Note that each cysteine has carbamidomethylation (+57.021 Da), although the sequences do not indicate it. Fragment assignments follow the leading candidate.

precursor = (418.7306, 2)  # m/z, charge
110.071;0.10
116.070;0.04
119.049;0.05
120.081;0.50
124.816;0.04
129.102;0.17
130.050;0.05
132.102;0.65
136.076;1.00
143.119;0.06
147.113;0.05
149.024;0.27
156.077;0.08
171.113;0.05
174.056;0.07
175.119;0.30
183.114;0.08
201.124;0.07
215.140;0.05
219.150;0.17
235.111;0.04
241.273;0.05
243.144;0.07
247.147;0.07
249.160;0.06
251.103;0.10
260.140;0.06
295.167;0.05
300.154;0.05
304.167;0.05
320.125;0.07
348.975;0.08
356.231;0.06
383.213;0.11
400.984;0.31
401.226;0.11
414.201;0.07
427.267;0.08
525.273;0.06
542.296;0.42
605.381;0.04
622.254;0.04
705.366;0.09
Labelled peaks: 132.102 (y1); 136.076 (imm(Y)); 243.144 (b2); 295.167 (y2); 356.231 (b3); 414.201 (internal NLAD); 427.267 (b4); 525.273 (b5-17); 542.296 (b5); 705.366 (b6)
Potential peptides:
  KNLADYL (confidence 95%)
PTMs: none
Intensity explained: 43%
Backbone bonds with an ion: 5 of 6
From protein: Proteasome subunit beta (psmb2, Q6DHI9)
Observed mass: 835.447 Da
Cleavage: one end was not made by the enzyme

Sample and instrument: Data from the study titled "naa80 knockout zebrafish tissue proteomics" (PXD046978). Sample: Danio rerio. Sample conditions: material: gut; genotype: wild type. Digestion enzyme: trypsin. Instrument: Orbitrap Exploris 480; fragmentation: HCD.